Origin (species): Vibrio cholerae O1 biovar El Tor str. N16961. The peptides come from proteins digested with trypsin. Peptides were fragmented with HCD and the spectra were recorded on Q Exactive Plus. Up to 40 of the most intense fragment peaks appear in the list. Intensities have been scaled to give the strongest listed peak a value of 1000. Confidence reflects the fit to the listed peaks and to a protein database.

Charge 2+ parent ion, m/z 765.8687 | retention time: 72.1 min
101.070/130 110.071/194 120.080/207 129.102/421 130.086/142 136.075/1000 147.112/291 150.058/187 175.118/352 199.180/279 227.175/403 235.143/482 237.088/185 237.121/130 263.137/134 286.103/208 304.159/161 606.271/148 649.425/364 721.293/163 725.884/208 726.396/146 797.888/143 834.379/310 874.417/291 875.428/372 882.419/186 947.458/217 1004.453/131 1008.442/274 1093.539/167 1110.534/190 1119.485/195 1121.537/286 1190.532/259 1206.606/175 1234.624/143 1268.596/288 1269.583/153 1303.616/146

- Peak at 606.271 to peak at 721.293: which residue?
  The interval measures 115.022 and matches aspartate (D), residue mass 115.027.

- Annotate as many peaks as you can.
  y1 at 147.112, y5 at 606.271, y6 at 721.293, y7 at 834.379, y8 at 947.458, y9 at 1110.534, y11 at 1268.596, b2 at 263.137, b11 at 1269.583, y1-H2O at 129.102, y1-NH3 at 130.086, a2 at 235.143, imm(Y) at 136.075

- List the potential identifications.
  VYGTYLLDTENDK (prob. 99%)

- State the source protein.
  Maltoporin (lamB, Q56652), residues 381 to 393.

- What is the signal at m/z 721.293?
  The ion y6 accounts for m/z 721.293: the last 6 residues (DTENDK), charge 1+.

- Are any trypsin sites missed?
  None were missed.

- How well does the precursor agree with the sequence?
  Theoretical m/z 765.8698; mass error -1.4 ppm.